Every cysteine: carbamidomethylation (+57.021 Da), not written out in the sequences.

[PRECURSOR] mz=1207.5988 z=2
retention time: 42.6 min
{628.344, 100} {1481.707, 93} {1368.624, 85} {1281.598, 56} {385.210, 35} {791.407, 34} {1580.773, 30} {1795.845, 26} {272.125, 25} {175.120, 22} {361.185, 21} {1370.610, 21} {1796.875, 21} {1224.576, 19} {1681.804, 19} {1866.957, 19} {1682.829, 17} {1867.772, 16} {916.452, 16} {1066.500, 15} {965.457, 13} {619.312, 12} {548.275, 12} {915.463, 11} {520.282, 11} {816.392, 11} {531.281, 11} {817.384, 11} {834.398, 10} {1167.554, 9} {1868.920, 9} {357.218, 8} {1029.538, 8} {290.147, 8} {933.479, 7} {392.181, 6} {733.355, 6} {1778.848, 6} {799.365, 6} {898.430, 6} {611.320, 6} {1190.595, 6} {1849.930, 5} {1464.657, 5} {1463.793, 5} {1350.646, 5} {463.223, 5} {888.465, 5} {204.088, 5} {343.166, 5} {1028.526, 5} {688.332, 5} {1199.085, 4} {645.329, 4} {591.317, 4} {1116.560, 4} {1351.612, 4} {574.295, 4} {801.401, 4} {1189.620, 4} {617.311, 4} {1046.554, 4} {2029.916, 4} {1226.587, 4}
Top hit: unknown
Measured neutral mass: 2413.183 Da

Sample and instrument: The sample derives from Homo sapiens. Sample conditions: material: kidney biopsy, formalin-fixed paraffin-embedded; clinical group: focal segmental glomerulosclerosis (children). The protease used was trypsin. Acquisition details: instrument Q Exactive HF, fragmentation HCD.